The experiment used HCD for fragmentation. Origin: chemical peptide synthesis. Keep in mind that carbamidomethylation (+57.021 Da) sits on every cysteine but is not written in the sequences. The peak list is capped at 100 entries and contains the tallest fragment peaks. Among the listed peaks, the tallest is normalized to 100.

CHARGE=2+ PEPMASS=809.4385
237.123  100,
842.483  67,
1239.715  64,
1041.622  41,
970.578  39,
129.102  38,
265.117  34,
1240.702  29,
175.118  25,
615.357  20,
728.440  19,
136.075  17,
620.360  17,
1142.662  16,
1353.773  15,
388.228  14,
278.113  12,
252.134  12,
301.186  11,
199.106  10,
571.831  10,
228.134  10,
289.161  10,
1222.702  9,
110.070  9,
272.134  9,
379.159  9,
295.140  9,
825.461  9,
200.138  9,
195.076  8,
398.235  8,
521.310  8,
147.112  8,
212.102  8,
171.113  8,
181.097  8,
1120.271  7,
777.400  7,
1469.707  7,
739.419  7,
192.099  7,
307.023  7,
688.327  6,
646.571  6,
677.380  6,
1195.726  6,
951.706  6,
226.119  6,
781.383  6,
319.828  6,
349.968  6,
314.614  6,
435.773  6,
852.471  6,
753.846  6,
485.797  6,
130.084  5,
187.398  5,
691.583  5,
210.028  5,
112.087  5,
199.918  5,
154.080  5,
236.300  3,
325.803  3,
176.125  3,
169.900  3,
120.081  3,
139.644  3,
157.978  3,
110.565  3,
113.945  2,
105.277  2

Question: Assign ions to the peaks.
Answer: y(1) (175.12); y(2) (289.16); y(3) (388.23); y(5) (615.36); y(6) (728.44); y(7) (842.48); y(8) (970.58); y(8)^2 (485.80); y(9) (1041.62); y(9)^2 (521.31); y(10) (1142.66); y(10)^2 (571.83); y(11) (1239.72); y(11)^2 (620.36); y(12)^2 (677.38); b(2) (265.12); b(3) (379.16); y(2)-NH3 (272.13); y(7)-NH3 (825.46); a(2) (237.12); int(PT-CO) (171.11); int(PT-H2O) (181.10); int(PT) (199.11); int(AK) (200.14); int(NP) (212.10); int(NL) (228.13); int(YN) (278.11); int(TAK) (301.19); immonium R-NH3 (112.09); immonium Y (136.08)

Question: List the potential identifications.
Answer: TYNPTAKNLNIVNR - confident, 99%

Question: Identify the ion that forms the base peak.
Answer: The ion observed at m/z 237.123 is a(2). It represents the first 2 residues (TY), charge 1+, minus CO.

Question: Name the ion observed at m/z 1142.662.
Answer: For m/z 1142.662, the assignment is y(10): the last 10 residues (TAKNLNIVNR), charge 1+.

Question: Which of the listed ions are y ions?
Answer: y1, y2, y3, y5, y6, y7, y8, y9, y10, y11 and y12.